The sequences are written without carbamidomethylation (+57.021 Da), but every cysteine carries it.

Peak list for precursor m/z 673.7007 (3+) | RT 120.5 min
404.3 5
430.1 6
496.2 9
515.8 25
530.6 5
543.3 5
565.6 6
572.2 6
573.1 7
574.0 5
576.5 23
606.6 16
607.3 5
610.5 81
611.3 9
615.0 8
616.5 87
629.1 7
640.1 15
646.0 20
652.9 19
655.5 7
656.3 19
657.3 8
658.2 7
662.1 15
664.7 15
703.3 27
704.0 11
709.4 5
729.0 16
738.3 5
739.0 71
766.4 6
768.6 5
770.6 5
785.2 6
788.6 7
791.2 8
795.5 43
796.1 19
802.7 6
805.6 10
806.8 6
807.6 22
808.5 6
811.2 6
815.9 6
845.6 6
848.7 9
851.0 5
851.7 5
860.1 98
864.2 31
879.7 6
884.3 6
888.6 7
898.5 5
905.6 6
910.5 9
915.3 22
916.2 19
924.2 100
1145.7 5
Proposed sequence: TAQELADFLGR(+10)PVDEIVK(+8) (very high, 99%)
Elemental formula: C77[13C]12H145N17[15N]6O29 | Bonds covered: 11 of 17 | Protein: Proline--tRNA ligase (proS, A6QGG3) | Protein's organism: Staphylococcus aureus | Measured neutral mass: 2018.080 Da | Order not shown by the fragments: F8-L9, G10-R11, V13-D14, E15-K18
Peak assignments:
404.3 5 none
430.1 6 b4
496.2 9 y4
515.8 25 y9^2
530.6 5 none
543.3 5 b5
565.6 6 none
572.2 6 none
573.1 7 none
574.0 5 none
576.5 23 none
606.6 16 none
607.3 5 none
610.5 81 none
611.3 9 none
615.0 8 none
616.5 87 y16^3
629.1 7 none
640.1 15 y17^3
646.0 20 y11^2
652.9 19 none
655.5 7 b12^2
656.3 19 none
657.3 8 none
658.2 7 none
662.1 15 none
664.7 15 none
703.3 27 y12^2
704.0 11 none
709.4 5 none
729.0 16 none
738.3 5 none
739.0 71 y13^2
766.4 6 none
768.6 5 none
770.6 5 none
785.2 6 none
788.6 7 none
791.2 8 none
795.5 43 y14^2
796.1 19 none
802.7 6 none
805.6 10 none
806.8 6 none
807.6 22 y7
808.5 6 y7 M+1
811.2 6 none
815.9 6 none
845.6 6 none
848.7 9 none
851.0 5 none
851.7 5 none
860.1 98 y15^2
864.2 31 none
879.7 6 none
884.3 6 none
888.6 7 none
898.5 5 none
905.6 6 none
910.5 9 none
915.3 22 none
916.2 19 none
924.2 100 y16^2
1145.7 5 none

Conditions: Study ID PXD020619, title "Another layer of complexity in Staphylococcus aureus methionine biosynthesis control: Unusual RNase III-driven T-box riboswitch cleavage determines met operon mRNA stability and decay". Species of origin: Staphylococcus aureus subsp. aureus str. Newman. Digestion: trypsin. Fragmented by CID. Fragment m/z values are accurate only to about 0.5.